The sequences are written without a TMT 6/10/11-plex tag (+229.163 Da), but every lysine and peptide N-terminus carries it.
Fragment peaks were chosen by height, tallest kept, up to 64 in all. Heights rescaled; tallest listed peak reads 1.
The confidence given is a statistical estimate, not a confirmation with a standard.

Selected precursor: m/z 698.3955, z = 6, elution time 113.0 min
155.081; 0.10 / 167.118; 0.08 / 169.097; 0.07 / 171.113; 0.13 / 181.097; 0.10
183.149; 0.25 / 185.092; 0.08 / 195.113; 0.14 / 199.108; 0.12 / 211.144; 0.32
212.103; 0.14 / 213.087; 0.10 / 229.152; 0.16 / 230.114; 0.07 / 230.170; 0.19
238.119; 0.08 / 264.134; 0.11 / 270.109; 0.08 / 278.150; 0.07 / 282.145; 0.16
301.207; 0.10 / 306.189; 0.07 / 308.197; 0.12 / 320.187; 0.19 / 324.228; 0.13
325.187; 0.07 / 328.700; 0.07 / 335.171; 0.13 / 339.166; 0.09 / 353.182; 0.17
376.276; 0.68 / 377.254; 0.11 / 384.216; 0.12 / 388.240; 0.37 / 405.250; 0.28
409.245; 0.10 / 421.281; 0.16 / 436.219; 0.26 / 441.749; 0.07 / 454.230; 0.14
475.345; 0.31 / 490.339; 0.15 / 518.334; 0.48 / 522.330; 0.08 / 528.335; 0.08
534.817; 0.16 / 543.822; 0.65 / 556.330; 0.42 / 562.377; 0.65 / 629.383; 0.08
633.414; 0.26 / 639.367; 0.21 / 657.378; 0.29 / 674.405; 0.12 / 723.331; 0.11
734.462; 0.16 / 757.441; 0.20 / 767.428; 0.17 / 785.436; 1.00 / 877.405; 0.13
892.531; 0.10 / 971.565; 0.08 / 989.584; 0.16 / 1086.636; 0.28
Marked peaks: 376.276 y(1) +K, 475.345 y(2) +V, 562.377 y(3) +S, 633.414 y(4) +A, 734.462 y(5) +T, 892.531 y(7) +SA, 989.584 y(8) +P, 1086.636 y(9) +P, 543.822 y(9) 2+, 301.207 b(1) +A, 388.240 b(2) +S, 556.330 b(4) +PA, 657.378 b(5) +T, 785.436 b(6) +Q, 971.565 y(8)-H2O, 534.817 y(9)-H2O 2+, 639.367 b(5)-H2O, 767.428 b(6)-H2O, 528.335 a(4), 629.383 a(5), 757.441 a(6), 155.081 int(GP), 167.118 int(PP-CO), 169.097 int(PA), 171.113 int(PT-CO), 181.097 int(PT-H2O), 183.149 int(PL-CO), 185.092 int(SP), 195.113 int(PP), 199.108 int(PT), 211.144 int(PL), 212.103 int(GGP), 213.087 int(PD), 230.114 int(TQ), 264.134 int(PPS-H2O), 270.109 int(GPD), 282.145 int(PPS), 308.197 int(PPL), 324.228 int(PLL), 353.182 int(PPSA), 405.250 int(PPPL), 409.245 int(PTPL), 421.281 int(PPLL), 454.230 int(PPSAT), 518.334 int(PPPLL), 522.330 int(PTPLL), 230.170 whole tag
Proposed sequence: ASPATQPPPLLPPSATGPDATVGGPAPTPLLPPSATASVK, probability 0.90
PTMs: only the fixed ones
Elemental formula: C184[13C]8H312N44[15N]2O57
Theoretical neutral mass: 4184.3139 Da
Intensity explained: 84%
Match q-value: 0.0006
Protein match: KH domain-containing, RNA-binding, signal transduction-associated protein 1 (KHDRBS1, Q07666)
Taxon: Homo sapiens
Measured neutral mass: 4184.329 Da
Residues the ladder does not order: P3-A4, P7-L31, S34-A35

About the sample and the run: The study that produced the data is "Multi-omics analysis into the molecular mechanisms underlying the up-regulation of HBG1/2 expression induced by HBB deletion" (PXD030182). Species: Homo sapiens. Conditions of this sample: strain: HUDEP2; material: cells; mixed conditions: wild type and HBB knockout. Protein cleavage by trypsin. Run on LTQ Orbitrap, fragmented with HCD.